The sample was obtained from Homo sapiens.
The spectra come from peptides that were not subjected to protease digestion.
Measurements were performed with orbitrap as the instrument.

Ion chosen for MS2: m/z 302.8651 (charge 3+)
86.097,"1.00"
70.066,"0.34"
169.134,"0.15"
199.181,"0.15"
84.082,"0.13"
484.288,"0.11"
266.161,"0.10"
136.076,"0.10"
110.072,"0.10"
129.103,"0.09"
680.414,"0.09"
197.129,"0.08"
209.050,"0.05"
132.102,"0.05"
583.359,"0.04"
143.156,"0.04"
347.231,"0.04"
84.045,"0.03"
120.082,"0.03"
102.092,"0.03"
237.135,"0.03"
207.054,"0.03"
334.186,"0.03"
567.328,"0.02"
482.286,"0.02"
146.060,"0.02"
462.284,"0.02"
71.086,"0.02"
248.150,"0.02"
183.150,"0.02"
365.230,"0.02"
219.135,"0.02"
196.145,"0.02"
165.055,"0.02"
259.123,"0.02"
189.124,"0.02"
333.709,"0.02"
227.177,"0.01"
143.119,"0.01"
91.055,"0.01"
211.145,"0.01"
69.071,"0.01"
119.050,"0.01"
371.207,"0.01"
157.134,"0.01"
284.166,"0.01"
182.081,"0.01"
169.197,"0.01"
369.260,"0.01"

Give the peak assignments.
y1 at 132.102 | y2 at 219.135 | y3 at 347.231 | y4 at 484.288 | y5 at 583.359 | y6 at 680.414 | b2 at 227.177 | a2 at 199.181 | internal PV-28 at 169.134 | internal LP-28 at 183.150 | internal PV at 197.129 | internal LP at 211.145 | internal VH at 237.135 | internal HK at 266.161 | internal PVH at 334.186 | internal VHK at 365.230 | internal PVHK at 462.284 | imm. P at 70.066 | imm. K-17 at 84.082 | imm. L/I at 86.097 | imm. H at 110.072

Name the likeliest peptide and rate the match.
LLPVHKSL, confident